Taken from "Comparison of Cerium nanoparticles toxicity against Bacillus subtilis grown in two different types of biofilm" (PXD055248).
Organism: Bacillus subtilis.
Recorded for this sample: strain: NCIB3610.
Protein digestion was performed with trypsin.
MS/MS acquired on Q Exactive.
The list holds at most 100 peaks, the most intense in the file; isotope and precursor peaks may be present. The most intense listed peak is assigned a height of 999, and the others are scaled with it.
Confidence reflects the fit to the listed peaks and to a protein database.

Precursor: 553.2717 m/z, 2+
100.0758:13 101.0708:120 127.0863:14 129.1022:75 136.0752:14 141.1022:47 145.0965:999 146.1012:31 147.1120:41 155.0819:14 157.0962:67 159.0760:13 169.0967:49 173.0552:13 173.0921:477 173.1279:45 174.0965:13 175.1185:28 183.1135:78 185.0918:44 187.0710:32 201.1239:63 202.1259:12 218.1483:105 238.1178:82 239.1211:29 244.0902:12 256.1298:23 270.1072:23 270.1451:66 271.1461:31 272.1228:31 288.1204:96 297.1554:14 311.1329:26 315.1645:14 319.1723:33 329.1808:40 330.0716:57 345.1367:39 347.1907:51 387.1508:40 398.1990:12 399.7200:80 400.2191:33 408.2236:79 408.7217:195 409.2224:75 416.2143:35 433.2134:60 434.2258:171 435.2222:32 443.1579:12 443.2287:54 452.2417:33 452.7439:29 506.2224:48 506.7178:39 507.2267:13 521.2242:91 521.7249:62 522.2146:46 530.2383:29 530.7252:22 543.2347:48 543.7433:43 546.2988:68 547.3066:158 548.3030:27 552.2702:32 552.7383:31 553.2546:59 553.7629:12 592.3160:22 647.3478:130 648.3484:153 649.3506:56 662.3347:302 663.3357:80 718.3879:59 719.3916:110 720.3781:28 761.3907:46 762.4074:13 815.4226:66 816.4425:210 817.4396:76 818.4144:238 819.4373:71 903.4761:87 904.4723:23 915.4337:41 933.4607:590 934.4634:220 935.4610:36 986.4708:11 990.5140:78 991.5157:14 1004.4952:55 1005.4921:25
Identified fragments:
  129.1022 y_1-H2O
  145.0965 a_2
  146.1012 a_2 isotope
  147.1120 y_1
  155.0819 b_2-H2O
  157.0962 internal GV
  159.0760 internal AD-CO
  173.0552 internal DG
  173.0921 b_2
  174.0965 b_2 isotope
  187.0710 internal AD
  201.1239 y_2-NH3
  202.1259 y_2-NH3 isotope
  218.1483 y_2
  244.0902 internal ADG
  270.1072 b_3-H2O
  272.1228 internal DGV
  288.1204 b_3
  329.1808 y_3-H2O
  345.1367 b_4
  347.1907 y_3
  387.1508 internal DGVD
  416.2143 y_4-H2O
  434.2258 y_4
  547.3066 y_5
  662.3347 y_6
  663.3357 y_6 isotope
  761.3907 y_7
  818.4144 y_8
  915.4337 y_9-H2O
  933.4607 y_9
  934.4634 y_9 isotope
  935.4610 y_9 2nd isotope
  986.4708 y_10-H2O
  1004.4952 y_10
  1005.4921 y_10 isotope
Top hit: TADGVDLSEAK, 99%
Modifications: none; Precursor error: -0.9 ppm; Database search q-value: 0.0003; Protein: Electron transfer flavoprotein subunit alpha (etfA, P94551); Taxon: Bacillus subtilis